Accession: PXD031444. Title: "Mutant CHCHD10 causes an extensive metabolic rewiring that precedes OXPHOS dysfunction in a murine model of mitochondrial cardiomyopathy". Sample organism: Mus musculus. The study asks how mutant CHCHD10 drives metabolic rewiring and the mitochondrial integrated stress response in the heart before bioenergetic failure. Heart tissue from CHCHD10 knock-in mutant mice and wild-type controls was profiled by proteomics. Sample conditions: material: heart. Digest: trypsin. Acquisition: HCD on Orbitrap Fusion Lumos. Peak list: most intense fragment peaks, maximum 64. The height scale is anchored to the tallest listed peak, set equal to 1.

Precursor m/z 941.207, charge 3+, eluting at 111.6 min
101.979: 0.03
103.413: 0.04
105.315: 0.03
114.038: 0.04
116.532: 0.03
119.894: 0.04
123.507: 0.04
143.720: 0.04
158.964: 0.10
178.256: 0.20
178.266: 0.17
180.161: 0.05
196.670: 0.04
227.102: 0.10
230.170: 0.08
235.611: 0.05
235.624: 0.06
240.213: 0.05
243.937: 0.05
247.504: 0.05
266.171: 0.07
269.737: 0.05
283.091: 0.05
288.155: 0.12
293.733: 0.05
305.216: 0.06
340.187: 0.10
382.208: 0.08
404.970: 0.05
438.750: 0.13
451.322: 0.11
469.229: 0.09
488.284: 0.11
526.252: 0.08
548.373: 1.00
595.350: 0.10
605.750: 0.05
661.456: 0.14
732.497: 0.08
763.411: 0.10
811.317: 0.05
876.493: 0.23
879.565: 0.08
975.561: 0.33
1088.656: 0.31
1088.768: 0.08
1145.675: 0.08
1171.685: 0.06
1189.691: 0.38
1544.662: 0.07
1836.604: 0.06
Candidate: [TMTpro]-LGC[Carbamidomethyl]QIVLTPELEGVEFALPK[TMTpro] (near certain)
Modifications: a TMTpro tag on the N-terminus, carbamidomethylation on C3 and a TMTpro tag on K20
Molecular formula: C117[13C]14H215N25[15N]4O36S
Theoretical neutral mass: 2820.5956 Da
Intensity explained: 58%
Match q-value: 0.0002
Neutral mass: 2820.599 Da
Residues whose order the peaks leave open: L1-Q4, P9-E15
Peaks accounted for: int PE 227.102; intact tag 305.216; int PEL 340.187; y1 451.322; int PELE 469.229; int PELEG 526.252; y2 548.373; y3 661.456; y4 732.497; b4 763.411; b5 876.493; y5 879.565; b6 975.561; b7 1088.656; b8-H2O 1171.685; b8 1189.691